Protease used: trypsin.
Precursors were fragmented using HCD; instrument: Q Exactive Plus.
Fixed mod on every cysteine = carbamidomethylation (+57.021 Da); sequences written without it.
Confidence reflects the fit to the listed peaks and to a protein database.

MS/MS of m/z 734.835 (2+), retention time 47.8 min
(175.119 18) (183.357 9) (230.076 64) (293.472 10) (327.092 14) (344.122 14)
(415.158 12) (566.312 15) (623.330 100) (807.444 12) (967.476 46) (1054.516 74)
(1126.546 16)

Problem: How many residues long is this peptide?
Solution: The peptide has 13 residues.

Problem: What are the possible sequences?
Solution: DNNASCAIGPFFR (confident)

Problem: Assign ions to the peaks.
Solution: {"175.12": "y1", "230.08": "b2", "327.09": "b3-NH3", "344.12": "b3", "415.16": "b4", "566.31": "y4", "623.33": "y5", "807.44": "y7", "967.48": "y8", "1054.52": "y9"}

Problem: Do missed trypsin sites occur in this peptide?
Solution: None.